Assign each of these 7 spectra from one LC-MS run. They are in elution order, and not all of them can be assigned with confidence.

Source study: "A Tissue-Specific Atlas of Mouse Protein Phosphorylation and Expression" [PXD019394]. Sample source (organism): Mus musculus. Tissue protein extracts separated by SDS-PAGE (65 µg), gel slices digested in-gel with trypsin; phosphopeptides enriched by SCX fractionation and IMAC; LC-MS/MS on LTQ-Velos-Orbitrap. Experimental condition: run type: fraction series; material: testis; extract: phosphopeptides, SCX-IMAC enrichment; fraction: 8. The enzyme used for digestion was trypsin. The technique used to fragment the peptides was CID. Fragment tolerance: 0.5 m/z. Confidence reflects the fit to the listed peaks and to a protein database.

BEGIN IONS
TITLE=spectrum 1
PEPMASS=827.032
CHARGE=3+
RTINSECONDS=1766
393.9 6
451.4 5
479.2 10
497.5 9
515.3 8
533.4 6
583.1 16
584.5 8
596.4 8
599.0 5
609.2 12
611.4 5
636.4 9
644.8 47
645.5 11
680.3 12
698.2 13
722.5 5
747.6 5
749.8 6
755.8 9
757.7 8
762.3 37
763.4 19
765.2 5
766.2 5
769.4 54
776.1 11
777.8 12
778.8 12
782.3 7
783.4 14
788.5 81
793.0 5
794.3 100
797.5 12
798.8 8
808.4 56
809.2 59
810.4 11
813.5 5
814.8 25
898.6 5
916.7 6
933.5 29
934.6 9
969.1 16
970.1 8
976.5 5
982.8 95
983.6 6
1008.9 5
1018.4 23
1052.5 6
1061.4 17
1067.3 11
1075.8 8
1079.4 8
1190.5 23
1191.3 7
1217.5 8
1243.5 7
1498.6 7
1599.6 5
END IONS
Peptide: DGPSSAPAT[Phospho]PTKAPYS[Phospho]PTTSKEK at M+1 (prob. 0.35); DGPSSAPAT[Phospho]PTKAPYSPTTS[Phospho]KEK at M+1 (prob. 0.20); DGPSSAPAT[Phospho]PTKAPYSPT[Phospho]TSKEK at M+1 (prob. 0.10); DGPSSAPAT[Phospho]PTKAPYSPTT[Phospho]SKEK at M+1 (prob. 0.10)
Fragment ions under the best match:
- y8++, 479.2
- b6+, 515.3
- y10++, 609.2
- y11++, 644.8
- y21+++, 769.4
- y22+++, 788.5
- precursor-H3PO4+++, 794.3
- y14++, 808.4
- y15++, 898.6
- y18-H3PO4++, 969.1
- y17++, 982.8
- y18++, 1018.4
- y19++, 1061.4
- b12+, 1190.5
- y10+, 1217.5
- b13-H2O+, 1243.5

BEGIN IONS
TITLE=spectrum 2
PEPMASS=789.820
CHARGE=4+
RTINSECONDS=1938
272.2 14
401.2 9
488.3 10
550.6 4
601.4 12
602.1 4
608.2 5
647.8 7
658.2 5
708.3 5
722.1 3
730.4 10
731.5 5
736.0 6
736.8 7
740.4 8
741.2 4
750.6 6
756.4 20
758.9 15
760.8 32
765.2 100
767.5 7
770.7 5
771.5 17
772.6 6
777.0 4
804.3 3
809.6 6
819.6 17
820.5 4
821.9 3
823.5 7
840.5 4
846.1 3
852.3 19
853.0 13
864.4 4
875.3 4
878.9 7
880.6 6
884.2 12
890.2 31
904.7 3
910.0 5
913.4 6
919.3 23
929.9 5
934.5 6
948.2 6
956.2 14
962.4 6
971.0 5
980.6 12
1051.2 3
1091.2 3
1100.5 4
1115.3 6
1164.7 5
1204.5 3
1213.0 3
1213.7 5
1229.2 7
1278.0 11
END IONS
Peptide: TDDS[Phospho]QEKTDDS[Phospho]QETQDSQKVELSEPR at M+1 (prob. 0.55); TDDSQEKT[Phospho]DDS[Phospho]QETQDSQKVELSEPR at M+1 (prob. 0.20); T[Phospho]DDSQEKTDDS[Phospho]QETQDSQKVELSEPR at M+1 (prob. 0.15)
Fragment ions under the best match:
- y2+, 272.2
- y3+, 401.2
- y4+, 488.3
- y5+, 601.4
- b10++, 608.2
- b6-H3PO4+, 658.2
- y6+, 730.4
- y6+ M+1, 731.5
- y13++, 758.9
- precursor-H3PO4++++, 765.2
- b13-H3PO4++, 771.5
- b14-H3PO4++, 821.9
- y14++, 823.5
- b21+++, 852.3
- b7+ or b22-H2O+++, 884.2
- b22+++, 890.2
- b23+++, 919.3
- y16++, 971.0
- y24+++, 980.6
- b18-H3PO4++, 1051.2
- b20-H3PO4++, 1164.7
- b20-H2O++, 1204.5
- b20++, 1213.7
- b21-H3PO4++, 1229.2
- b21++, 1278.0

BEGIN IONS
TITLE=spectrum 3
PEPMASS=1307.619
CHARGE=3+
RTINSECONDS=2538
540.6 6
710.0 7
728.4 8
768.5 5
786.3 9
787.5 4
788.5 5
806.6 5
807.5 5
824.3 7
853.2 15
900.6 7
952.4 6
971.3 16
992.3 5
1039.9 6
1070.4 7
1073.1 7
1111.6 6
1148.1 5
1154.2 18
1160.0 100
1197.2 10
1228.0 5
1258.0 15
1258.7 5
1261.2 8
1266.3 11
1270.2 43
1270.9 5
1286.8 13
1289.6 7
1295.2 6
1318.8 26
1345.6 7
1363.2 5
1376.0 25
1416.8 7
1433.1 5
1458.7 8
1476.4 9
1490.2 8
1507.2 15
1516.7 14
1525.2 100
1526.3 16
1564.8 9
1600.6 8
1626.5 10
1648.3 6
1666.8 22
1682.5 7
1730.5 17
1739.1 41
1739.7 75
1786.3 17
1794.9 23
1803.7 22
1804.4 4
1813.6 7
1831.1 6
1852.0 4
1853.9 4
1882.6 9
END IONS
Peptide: [Carbamyl]-ATVEPETTPTTNPPPAEEEKTESNQEVANPEHYIK (prob. 0.75)
Fragment ions:
- y6-H2O+, 768.5
- y6+, 786.3
- y7+, 900.6
- y8+, 971.3
- y31-H2O+++ or y31-NH3+++, 1154.2
- y31+++, 1160.0
- b22++, 1197.2
- y22-H2O++, 1261.2
- y22++, 1270.2
- y23++, 1318.8
- y24++, 1376.0
- y27-NH3++ or y27-H2O++, 1516.7
- y27++, 1525.2
- y29++, 1626.5
- y31-H2O++, 1730.5
- y31++, 1739.7
- y32-H2O++, 1794.9
- y32++, 1803.7

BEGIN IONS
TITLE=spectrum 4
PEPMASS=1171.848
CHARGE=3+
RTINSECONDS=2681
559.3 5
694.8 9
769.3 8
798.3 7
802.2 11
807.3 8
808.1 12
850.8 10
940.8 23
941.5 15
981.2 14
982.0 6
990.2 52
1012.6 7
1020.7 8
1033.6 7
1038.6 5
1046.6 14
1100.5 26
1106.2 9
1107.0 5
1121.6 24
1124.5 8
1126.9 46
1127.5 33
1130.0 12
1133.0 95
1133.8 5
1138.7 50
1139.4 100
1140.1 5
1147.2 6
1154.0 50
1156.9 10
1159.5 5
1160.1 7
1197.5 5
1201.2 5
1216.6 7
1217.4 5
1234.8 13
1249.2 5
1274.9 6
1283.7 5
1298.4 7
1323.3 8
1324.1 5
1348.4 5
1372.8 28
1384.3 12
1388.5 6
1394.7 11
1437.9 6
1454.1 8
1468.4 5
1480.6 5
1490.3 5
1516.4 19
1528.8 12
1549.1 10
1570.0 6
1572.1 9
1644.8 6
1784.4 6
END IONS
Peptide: DRGETPLPDSEGS[Phospho]IPTS[Phospho]PEAEEKQPMGEIQK at M+1 (prob. 0.55); DRGETPLPDSEGS[Phospho]IPT[Phospho]SPEAEEKQPMGEIQK at M+1 (prob. 0.15); DRGETPLPDS[Phospho]EGSIPTS[Phospho]PEAEEKQPMGEIQK at M+1 (prob. 0.15)
Fragment ions under the best match:
- b7+, 769.3
- y7+, 802.2
- y16++ or b17-H2O++, 941.5
- b9+, 981.2
- y17++, 990.2
- y18++, 1046.6
- y30-H3PO4+++, 1100.5
- y19++, 1130.0
- y30+++, 1133.0
- precursor-H3PO4+++, 1138.7
- b11+, 1197.5
- y23-H3PO4++, 1274.9
- y11-H2O+, 1298.4
- y24++, 1372.8
- y13+ or b14-H2O+, 1516.4
- y29-H3PO4++, 1572.1

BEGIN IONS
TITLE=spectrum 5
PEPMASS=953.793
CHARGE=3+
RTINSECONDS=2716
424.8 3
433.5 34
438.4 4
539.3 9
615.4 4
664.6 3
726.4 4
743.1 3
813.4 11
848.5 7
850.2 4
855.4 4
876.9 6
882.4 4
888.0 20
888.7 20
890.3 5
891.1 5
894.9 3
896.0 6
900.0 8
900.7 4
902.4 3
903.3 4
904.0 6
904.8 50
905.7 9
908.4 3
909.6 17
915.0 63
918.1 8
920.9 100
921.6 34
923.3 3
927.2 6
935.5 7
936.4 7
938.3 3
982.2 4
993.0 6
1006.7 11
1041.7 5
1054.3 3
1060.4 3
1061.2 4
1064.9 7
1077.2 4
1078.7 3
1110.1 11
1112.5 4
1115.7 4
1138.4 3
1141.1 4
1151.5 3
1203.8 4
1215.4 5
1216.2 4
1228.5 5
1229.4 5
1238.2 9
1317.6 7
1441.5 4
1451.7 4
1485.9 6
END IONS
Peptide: VVLSLQHAPDATSNS[Phospho]T[Phospho]PDPQRVPLR at M+1 (prob. 0.35); VVLSLQHAPDATS[Phospho]NST[Phospho]PDPQRVPLR at M+1 (prob. 0.20); VVLSLQHAPDATS[Phospho]NS[Phospho]TPDPQRVPLR at M+1 (prob. 0.10); VVLSLQHAPDAT[Phospho]SNST[Phospho]PDPQRVPLR at M+1 (prob. 0.05)
Fragment ions under the best match:
- y7++, 433.5
- y9++, 539.3
- y15++, 900.0
- y16-H3PO4++, 908.4
- precursor-H3PO4+++, 920.9
- y18++, 1041.7
- y19++ or b20++, 1110.1

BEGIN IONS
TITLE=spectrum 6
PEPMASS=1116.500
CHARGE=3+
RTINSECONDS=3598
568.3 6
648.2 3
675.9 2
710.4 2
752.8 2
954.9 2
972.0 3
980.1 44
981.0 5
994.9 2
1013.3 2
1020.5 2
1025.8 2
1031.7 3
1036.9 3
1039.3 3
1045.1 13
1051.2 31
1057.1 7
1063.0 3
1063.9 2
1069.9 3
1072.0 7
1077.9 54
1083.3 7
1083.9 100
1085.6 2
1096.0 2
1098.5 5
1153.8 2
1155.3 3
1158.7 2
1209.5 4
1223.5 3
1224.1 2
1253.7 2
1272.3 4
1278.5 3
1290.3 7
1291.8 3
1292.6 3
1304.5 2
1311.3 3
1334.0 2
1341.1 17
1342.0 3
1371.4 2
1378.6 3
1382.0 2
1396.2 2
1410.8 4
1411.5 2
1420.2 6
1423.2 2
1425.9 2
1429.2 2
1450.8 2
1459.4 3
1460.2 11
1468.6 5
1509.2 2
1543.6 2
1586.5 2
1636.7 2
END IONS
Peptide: SRS[Phospho]PGTPAGEGSGS[Phospho]PPKWQIGEQEFEALMR at M+1 (prob. 0.40); S[Phospho]RSPGTPAGEGSGS[Phospho]PPKWQIGEQEFEALMR at M+1 (prob. 0.15); SRSPGT[Phospho]PAGEGSGS[Phospho]PPKWQIGEQEFEALMR at M+1 (prob. 0.10); SRS[Phospho]PGTPAGEGS[Phospho]GSPPKWQIGEQEFEALMR at M+1 (prob. 0.10)
Fragment ions under the best match:
- b6-H3PO4+, 568.3
- y16++, 980.1
- precursor-H3PO4+++, 1083.9
- y10+, 1209.5
- y24++, 1341.1
- b26++, 1429.2
- y13+, 1636.7

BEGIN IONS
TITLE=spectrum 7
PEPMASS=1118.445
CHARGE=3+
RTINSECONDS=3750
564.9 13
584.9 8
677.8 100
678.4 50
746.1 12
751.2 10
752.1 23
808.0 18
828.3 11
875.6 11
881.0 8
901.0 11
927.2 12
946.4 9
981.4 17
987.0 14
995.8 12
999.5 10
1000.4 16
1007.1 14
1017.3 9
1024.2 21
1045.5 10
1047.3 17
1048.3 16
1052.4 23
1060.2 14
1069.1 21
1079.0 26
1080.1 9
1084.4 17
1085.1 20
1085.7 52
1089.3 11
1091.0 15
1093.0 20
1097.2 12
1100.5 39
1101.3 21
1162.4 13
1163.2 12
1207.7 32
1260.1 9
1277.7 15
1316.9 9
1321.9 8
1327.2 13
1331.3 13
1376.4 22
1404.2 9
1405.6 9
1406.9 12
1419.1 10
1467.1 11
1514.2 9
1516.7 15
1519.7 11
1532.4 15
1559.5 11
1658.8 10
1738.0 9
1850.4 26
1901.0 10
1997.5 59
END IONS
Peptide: GNVETS[Phospho]S[Phospho]EDEDDLADLFPEEPGFEHAWR at M+2 (prob. 0.35); GNVET[Phospho]S[Phospho]SEDEDDLADLFPEEPGFEHAWR at M+2 (prob. 0.25); GNVET[Phospho]SS[Phospho]EDEDDLADLFPEEPGFEHAWR at M+2 (prob. 0.20)
Fragment ions under the best match:
- b16-H3PO4+++, 584.9
- y11++, 677.8
- y12++, 751.2
- y13++, 808.0
- y6-NH3+, 828.3
- y15++, 901.0
- b17++ or y8+, 999.5
- b9+, 1079.0
- b9+ M+1, 1080.1
- precursor-H3PO4+++, 1085.1
- b23++, 1327.2
- b16+, 1850.4
- b17+, 1997.5